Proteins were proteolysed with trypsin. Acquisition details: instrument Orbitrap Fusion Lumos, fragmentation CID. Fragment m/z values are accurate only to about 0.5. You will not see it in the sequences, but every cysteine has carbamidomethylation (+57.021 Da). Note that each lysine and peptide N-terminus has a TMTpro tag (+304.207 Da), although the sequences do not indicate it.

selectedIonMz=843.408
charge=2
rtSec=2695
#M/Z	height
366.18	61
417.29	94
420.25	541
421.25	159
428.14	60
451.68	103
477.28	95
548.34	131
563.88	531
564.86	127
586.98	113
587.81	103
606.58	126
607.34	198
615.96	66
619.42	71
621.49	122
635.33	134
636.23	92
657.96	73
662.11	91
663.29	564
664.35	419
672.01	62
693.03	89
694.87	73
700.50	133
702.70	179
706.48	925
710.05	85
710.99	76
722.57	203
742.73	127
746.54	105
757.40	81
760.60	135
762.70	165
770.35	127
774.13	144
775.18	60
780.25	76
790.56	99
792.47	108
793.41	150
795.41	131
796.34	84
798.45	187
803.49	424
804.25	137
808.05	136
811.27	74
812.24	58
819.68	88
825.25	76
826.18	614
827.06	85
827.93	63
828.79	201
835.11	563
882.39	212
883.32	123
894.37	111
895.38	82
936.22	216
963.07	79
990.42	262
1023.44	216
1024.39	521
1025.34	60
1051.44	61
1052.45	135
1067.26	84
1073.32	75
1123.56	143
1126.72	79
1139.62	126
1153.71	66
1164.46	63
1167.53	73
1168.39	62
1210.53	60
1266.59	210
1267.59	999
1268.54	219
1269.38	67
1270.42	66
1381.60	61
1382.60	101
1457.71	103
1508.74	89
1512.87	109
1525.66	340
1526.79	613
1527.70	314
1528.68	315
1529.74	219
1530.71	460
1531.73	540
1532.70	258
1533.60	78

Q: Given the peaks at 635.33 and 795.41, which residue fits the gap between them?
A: The gap comes to 160.08. The residue that fits is cysteine (C) with carbamidomethylation, residue mass 160.03.

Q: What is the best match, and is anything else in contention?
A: {"DGSACVEGSGSSLR": "99%"}

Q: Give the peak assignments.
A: [(420.25, "b1"), (421.25, "b1+i"), (477.28, "b2"), (607.34, "a4"), (635.33, "b4"), (663.29, "y7"), (792.47, "y8"), (795.41, "b5"), (796.34, "b5+i"), (894.37, "b6"), (895.38, "b6+i"), (1023.44, "b7"), (1051.44, "y10"), (1052.45, "a8"), (1167.53, "b9"), (1168.39, "b9+i"), (1266.59, "y13"), (1381.60, "b12-NH3")]

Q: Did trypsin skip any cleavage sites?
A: None were missed.

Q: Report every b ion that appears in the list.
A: b1, b2, b4, b5, b6, b7 and b9.